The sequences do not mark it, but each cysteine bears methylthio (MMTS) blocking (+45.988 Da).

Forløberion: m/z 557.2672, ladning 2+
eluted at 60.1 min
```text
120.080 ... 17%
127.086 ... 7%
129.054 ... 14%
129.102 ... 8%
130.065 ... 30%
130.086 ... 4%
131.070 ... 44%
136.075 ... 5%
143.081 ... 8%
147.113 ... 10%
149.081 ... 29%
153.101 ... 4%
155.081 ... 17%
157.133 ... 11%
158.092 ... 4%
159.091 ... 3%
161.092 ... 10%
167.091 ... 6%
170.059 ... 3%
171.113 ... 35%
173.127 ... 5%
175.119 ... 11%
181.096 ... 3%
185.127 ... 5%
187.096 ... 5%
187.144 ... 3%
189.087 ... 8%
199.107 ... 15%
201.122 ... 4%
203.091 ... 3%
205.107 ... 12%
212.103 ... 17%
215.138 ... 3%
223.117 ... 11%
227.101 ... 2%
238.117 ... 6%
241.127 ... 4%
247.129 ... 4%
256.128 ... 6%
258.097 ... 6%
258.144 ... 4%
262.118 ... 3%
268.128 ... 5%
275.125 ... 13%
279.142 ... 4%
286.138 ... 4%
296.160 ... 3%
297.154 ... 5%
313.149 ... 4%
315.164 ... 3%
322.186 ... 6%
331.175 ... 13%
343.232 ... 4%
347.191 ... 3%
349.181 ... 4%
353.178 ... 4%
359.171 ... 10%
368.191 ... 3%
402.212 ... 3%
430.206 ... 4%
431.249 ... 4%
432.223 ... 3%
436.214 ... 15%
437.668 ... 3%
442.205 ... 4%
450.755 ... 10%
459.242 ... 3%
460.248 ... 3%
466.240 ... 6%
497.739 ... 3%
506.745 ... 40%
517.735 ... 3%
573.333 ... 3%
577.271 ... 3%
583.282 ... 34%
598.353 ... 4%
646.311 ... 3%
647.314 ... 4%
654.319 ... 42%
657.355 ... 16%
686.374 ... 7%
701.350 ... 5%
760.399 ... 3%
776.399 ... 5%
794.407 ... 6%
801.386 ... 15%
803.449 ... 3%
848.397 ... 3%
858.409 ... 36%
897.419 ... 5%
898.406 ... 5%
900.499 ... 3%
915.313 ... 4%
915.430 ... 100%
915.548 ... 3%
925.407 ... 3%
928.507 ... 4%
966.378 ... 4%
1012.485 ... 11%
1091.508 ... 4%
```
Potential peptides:
* TPGGFAFSSSR, probability 0.99
PTMs: none; Theoretical neutral mass: 1112.5251 Da; Source protein: Uncharacterized protein (AXG93_3384s1030, A0A176WEW8); Location: 224-234; Taxon: Marchantia polymorpha; Residues the ladder does not order: none
Ions assigned: 915.430 is y9; 654.319 is y6; 506.745 is y10 2+; 858.409 is y8; 171.113 is a2; 583.282 is y5; 120.080 is imm F; 212.103 is internal PGG; 155.081 is internal PG; 199.107 is b2; 436.214 is y4; 801.386 is y7; 331.175 is y3-H2O; 175.119 is y1; 1012.485 is y10; 359.171 is internal PGGF; 127.086 is internal PG-CO; 256.128 is b3; 238.117 is b3-H2O; 897.419 is y9-H2O; 898.406 is y9-NH3; 430.206 is internal PGGFA; 158.092 is y1-NH3; 313.149 is b4; 349.181 is y3; 442.205 is b5-H2O; 181.096 is b2-H2O; 497.739 is y10-H2O 2+; 577.271 is internal PGGFAF; 262.118 is internal GGF

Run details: Sample organism: Marchantia polymorpha. Digest: trypsin. The measurements used Orbitrap Exploris 480 as the mass spectrometer and HCD for fragmentation.